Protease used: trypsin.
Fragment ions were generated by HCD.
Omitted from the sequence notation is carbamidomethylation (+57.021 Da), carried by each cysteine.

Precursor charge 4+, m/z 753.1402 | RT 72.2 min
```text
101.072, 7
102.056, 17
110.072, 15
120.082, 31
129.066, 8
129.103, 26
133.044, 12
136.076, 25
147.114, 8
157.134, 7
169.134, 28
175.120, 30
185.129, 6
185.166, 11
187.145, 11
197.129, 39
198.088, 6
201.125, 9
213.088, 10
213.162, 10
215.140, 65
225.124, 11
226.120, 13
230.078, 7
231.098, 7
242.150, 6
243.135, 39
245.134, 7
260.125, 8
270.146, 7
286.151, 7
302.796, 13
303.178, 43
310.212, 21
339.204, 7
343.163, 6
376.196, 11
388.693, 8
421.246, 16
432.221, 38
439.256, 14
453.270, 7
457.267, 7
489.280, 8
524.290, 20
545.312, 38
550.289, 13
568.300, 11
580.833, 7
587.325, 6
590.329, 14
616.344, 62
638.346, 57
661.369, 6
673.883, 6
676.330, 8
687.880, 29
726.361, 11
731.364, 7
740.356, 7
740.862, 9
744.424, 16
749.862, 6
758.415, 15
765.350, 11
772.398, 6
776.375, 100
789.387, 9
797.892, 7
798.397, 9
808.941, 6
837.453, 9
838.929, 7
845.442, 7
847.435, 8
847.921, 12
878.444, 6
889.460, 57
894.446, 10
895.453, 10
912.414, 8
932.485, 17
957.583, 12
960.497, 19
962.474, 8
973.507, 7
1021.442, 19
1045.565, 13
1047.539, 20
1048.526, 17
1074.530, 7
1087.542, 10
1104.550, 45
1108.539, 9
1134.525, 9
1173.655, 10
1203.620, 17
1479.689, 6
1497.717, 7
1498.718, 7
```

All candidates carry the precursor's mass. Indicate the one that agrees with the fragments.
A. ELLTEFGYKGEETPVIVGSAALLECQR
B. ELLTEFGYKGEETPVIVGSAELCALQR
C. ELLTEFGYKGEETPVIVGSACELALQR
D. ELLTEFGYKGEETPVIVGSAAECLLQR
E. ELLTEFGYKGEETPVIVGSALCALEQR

Best fit: E

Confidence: 99%
What each peak is: y1 = 175.120, y2 = 303.178, y3 = 432.221, y4 = 545.312, y5 = 616.344, y6 = 776.375, y6^2+ = 388.693, y7 = 889.460, y8 = 960.497, y9 = 1047.539, y10 = 1104.550, y11 = 1203.620, b2 = 243.135, b4 = 457.267, b13 = 1497.717, b14^2+ = 797.892, y2-NH3 = 286.151, b2-H2O = 225.124, b4-H2O = 439.256, b5-H2O = 568.300, b7-H2O = 772.398, b13-H2O^2+ = 740.356, b16-NH3^2+ = 895.453, a1 = 102.056, a2 = 215.140, internal AL-CO = 157.134, internal PV-CO = 169.134, internal AL = 185.129, internal VI-CO = 185.166, internal PV = 197.129, internal TE-H2O = 213.088, internal VI = 213.162, internal TE = 231.098, internal PVI = 310.212, imm. Q = 101.072, imm. F = 120.082, imm. C(cam) = 133.044, imm. Y = 136.076, b13-H2O^2+ isotope = 740.862, b14^2+ isotope = 798.397, b13 isotope = 1498.718